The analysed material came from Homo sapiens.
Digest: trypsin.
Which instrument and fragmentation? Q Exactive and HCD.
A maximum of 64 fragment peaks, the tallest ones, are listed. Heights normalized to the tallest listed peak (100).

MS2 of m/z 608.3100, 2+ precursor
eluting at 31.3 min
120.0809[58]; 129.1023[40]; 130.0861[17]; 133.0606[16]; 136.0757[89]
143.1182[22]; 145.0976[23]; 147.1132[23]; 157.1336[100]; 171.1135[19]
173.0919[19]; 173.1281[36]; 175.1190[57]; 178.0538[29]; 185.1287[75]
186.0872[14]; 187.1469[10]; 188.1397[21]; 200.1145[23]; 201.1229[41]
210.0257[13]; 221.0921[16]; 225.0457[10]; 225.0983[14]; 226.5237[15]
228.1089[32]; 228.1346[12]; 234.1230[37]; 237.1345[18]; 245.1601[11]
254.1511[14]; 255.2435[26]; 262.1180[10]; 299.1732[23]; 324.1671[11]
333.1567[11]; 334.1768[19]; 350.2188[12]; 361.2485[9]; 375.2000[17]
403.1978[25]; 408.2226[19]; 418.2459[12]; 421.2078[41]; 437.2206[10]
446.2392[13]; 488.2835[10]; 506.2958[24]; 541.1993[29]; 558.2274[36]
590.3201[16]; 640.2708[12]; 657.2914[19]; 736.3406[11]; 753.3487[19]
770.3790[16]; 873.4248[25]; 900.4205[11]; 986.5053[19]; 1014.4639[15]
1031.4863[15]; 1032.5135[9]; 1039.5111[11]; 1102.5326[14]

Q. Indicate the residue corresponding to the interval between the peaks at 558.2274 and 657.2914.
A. The residue mass of valine (V) is 99.0684, which matches the gap of 99.0640.

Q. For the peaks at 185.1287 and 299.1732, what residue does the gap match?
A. Gap 114.0445: asparagine (N), residue mass 114.0429.

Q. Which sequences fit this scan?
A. LANFLVHSSNN
Estimated probability: 0.99
Close rivals: n/a

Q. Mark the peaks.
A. 120.0809 -> F immonium; 133.0606 -> y1; 157.1336 -> a2; 185.1287 -> b2; 299.1732 -> b3; 324.1671 -> int(VHS); 333.1567 -> int(ANF); 350.2188 -> int(LVH); 375.2000 -> int(NFL); 418.2459 -> a4; 446.2392 -> b4; 541.1993 -> y5-NH3; 558.2274 -> y5; 640.2708 -> y6-NH3; 657.2914 -> y6; 753.3487 -> y7-NH3; 770.3790 -> y7; 900.4205 -> y8-NH3; 1014.4639 -> y9-NH3; 1031.4863 -> y9; 1102.5326 -> y10

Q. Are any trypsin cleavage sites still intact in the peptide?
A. No site was missed.

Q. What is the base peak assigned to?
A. Ion a2 is the peak at m/z 157.1336: the first 2 residues (LA), charge 1+, minus CO.